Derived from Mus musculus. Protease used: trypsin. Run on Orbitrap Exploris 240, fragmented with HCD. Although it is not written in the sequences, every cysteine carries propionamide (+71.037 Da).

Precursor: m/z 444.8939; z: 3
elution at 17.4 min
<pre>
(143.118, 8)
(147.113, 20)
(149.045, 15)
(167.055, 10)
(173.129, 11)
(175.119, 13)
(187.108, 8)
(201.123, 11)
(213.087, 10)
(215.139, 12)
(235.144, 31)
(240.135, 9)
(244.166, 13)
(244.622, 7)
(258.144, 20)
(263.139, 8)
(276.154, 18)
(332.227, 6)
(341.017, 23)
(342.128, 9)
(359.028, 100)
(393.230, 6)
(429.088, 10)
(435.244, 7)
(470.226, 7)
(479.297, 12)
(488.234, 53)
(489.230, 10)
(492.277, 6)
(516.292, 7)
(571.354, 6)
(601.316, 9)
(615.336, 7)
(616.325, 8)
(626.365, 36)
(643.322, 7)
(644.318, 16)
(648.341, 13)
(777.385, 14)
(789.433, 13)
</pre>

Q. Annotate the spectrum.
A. y1 +K (147.113) | y2 +E (276.154) | y5 +IPD (601.316) | b2 +EK (258.144) | b4 +ET (488.234) | b4(2+) (244.622) | b2-18 (240.135) | b4-18 (470.226) | PDE internal (342.128)

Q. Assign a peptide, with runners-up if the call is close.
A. EKETMIIPDEK
Match probability: 0.99
Lower-ranked matches: none close